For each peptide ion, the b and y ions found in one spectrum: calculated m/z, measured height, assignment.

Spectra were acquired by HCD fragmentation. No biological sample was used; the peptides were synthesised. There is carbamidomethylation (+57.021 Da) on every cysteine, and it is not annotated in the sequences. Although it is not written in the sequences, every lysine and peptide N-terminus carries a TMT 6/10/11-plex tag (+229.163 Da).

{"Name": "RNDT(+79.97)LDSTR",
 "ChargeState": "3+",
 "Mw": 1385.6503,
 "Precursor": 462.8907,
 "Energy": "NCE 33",
 "ms2": [[175.12,23,"y1"],[193.64,3,"b1(2+)"],[250.66,7,"b2(2+)"],[308.17,100,"b3(2+)"],[363.20,40,"y3"],[398.68,3,"b4(2+)"],[478.23,33,"y4"],[512.74,10,"b6(2+)"],[591.31,26,"y5"]]}

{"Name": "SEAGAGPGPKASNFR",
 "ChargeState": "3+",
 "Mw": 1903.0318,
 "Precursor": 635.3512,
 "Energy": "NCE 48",
 "ms2": [[175.12,89,"y1"],[317.20,53,"b1"],[322.19,19,"y2"],[436.23,11,"y3"],[446.24,84,"b2"],[517.28,38,"b3"],[523.26,17,"y4"],[524.81,10,"y7(2+)"],[553.32,6,"y8(2+)"],[574.30,100,"b4"],[594.30,19,"y5"],[601.85,11,"y9(2+)"],[630.36,9,"y10(2+)"],[645.34,47,"b5"],[655.88,5,"b10(2+)"],[665.88,3,"y11(2+)"],[691.40,2,"b11(2+)"],[694.39,4,"y12(2+)"],[702.36,65,"b6"],[729.90,5,"y13(2+)"],[799.41,4,"b7"],[856.44,15,"b8"],[865.47,2,"b14(2+)"],[951.56,2,"y6"],[1048.61,7,"y7"],[1105.63,7,"y8"],[1202.68,4,"y9"],[1259.71,6,"y10"],[1330.74,2,"y11"],[1387.76,2,"y12"]]}

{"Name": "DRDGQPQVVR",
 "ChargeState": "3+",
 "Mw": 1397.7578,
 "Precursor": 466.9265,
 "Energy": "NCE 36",
 "ms2": [[175.12,59,"y1"],[251.15,7,"b2(2+)"],[274.19,12,"y2"],[299.69,19,"y5(2+)"],[308.67,22,"b3(2+)"],[337.18,7,"b4(2+)"],[345.20,9,"b1"],[373.26,19,"y3"],[401.21,31,"b5(2+)"],[449.73,14,"b6(2+)"],[501.31,19,"y4"],[513.76,100,"b7(2+)"],[527.79,14,"y9(2+)"],[563.30,34,"b8(2+)"],[598.37,72,"y5"],[612.83,16,"b9(2+)"],[673.35,19,"b4"],[783.45,16,"y7"],[801.41,5,"b5"],[898.47,7,"y8"],[1026.52,7,"b7"]]}

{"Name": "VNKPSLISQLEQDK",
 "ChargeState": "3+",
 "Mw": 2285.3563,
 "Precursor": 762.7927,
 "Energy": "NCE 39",
 "ms2": [[329.24,21,"b1"],[376.28,100,"y1"],[400.77,32,"b3(2+)"],[443.28,9,"b2"],[491.30,32,"y2"],[492.82,44,"b5(2+)"],[549.36,90,"b6(2+)"],[605.90,67,"b7(2+)"],[619.36,42,"y3"],[649.42,42,"b8(2+)"],[713.45,66,"b9(2+)"],[748.40,64,"y4"],[769.99,21,"b10(2+)"],[800.54,18,"b3"],[834.51,23,"b11(2+)"],[861.49,39,"y5"],[898.54,8,"b12(2+)"],[956.05,16,"b13(2+)"],[979.57,14,"y13(2+)"],[984.62,5,"b5"],[989.55,9,"y6"],[1076.58,42,"y7"],[1097.71,14,"b6"],[1189.66,17,"y8"],[1210.79,8,"b7"],[1486.83,16,"y11"]]}